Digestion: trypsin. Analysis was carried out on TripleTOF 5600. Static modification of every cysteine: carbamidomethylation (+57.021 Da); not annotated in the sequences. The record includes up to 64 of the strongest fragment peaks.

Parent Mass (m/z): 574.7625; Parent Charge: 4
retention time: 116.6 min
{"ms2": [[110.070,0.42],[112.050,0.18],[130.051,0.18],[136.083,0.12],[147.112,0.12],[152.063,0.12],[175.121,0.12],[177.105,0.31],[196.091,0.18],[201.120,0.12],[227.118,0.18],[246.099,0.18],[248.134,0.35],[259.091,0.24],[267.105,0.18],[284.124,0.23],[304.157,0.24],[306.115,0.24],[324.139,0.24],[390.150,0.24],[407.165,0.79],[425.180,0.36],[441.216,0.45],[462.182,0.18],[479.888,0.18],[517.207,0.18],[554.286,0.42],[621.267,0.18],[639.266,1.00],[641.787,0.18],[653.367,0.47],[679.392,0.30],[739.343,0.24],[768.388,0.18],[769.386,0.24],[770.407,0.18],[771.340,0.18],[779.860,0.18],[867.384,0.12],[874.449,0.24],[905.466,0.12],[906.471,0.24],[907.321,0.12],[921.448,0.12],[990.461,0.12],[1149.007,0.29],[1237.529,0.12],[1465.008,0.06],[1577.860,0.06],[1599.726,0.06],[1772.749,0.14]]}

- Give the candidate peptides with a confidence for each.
  - HGETVDVEEEEHHDVLHER: 99%

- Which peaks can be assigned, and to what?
  175.121 is y1; 304.157 is y2; 441.216 is y3; 554.286 is y4; 653.367 is y5; 768.388 is y6; 905.466 is y7; 779.860 is y12++; 1772.749 is y14; 324.139 is b3; 425.180 is b4; 639.266 is b6; 867.384 is b8; 641.787 is y10-H2O++; 771.340 is y12-NH3++; 306.115 is b3-H2O; 407.165 is b4-H2O; 621.267 is b6-H2O; 201.120 is int TV; 259.091 is int EE; 267.105 is int EH; 390.150 is int HHD; 110.070 is Imm-H